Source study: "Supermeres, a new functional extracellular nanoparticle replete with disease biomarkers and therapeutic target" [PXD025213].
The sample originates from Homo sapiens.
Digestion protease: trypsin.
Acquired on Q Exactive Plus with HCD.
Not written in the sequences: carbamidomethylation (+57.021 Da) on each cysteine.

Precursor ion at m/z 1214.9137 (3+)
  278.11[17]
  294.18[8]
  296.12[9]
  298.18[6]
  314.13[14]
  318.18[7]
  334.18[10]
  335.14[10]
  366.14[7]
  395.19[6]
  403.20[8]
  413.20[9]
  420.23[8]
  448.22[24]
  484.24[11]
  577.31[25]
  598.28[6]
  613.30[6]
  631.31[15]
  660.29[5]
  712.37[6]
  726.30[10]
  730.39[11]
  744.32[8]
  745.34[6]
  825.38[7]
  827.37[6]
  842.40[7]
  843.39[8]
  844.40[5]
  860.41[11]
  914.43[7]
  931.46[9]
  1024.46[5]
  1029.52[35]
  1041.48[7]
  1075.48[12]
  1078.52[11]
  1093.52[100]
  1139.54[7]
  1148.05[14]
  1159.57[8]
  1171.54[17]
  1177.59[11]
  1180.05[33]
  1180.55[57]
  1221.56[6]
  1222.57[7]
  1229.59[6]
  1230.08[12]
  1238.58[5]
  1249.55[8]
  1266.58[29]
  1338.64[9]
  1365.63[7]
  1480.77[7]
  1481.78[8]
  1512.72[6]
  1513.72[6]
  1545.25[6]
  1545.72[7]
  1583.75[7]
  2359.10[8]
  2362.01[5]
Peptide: no peptide assigned